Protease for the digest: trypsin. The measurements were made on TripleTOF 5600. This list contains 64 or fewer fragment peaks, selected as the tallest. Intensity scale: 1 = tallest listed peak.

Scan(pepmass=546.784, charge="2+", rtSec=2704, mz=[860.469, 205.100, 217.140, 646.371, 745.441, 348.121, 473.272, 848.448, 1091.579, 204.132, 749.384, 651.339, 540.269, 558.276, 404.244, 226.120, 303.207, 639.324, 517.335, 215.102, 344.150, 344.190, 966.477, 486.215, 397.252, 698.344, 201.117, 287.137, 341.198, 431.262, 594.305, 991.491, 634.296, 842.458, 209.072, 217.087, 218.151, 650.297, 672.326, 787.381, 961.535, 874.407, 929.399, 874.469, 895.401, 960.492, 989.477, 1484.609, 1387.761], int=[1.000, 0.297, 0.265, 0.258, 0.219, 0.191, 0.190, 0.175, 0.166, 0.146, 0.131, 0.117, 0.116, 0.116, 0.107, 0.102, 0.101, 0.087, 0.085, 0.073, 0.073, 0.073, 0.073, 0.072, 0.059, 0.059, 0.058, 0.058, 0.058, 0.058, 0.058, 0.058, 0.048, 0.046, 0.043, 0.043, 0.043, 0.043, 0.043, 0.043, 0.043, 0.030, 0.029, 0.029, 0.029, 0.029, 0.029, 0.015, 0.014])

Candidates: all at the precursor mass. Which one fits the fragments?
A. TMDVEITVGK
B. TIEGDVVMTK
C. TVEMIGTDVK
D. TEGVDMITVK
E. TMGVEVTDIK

Select A (TMDVEITVGK).

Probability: 0.99
Ion assignments: y8+ at 860.469; a2+ at 205.100; y6+ at 646.371; y7+ at 745.441; b3+ at 348.121; y2+ at 204.132; y4+ at 404.244; y3+ at 303.207; y5+ at 517.335; internal DV at 215.102; y8-H2O+ at 842.458